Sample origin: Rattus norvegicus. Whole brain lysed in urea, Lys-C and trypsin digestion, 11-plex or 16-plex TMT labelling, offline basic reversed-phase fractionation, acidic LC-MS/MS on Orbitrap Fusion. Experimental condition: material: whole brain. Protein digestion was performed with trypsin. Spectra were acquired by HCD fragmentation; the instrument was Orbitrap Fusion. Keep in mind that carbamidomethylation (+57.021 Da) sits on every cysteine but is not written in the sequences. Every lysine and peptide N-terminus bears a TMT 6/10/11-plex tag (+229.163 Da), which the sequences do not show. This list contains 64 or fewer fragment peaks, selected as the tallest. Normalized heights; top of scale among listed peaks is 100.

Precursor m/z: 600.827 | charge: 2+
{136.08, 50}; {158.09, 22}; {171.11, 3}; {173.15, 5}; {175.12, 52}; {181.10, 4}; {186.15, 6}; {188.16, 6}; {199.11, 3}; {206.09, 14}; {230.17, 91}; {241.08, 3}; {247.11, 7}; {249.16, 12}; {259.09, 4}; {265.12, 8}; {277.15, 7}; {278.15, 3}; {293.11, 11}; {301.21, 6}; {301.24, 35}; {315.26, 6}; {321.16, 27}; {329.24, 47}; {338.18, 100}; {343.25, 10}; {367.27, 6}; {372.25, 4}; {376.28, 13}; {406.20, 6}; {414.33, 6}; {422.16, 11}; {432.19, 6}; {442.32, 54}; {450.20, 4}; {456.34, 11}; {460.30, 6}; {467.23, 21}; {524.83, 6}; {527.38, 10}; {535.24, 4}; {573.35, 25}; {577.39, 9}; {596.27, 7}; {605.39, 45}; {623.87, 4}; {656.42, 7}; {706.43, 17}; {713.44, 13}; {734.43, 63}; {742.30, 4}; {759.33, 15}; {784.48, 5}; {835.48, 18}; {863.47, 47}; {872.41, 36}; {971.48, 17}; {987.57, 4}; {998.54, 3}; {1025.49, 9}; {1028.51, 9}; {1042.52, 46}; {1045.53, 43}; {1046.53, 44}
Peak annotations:
mz,ion
175.12,y1
338.18,y2
467.23,y3
596.27,y4
759.33,y5
872.41,y6
329.24,b1
442.32,b2
605.39,b3
734.43,b4
863.47,b5
158.09,y1-NH3
321.16,y2-NH3
450.20,y3-NH3
742.30,y5-NH3
301.24,a1
414.33,a2
577.39,a3
706.43,a4
835.48,a5
241.08,internal EE-H2O
249.16,internal LY-CO
259.09,internal EE
265.12,internal YE-CO
277.15,internal LY
293.11,internal YE
406.20,internal LYE
422.16,internal YEE
535.24,internal LYEE
136.08,imm Y
230.17,whole tag
Match: VLYEEYR
Estimated confidence: very strong, 99%
Modifications: only the fixed ones | Chemical formula: C53[13C]4H86N11[15N]O16 | Theoretical neutral mass: 1199.6389 Da | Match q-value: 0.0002 | Precursor neutral mass: 1199.639 Da | Order not shown by the fragments: none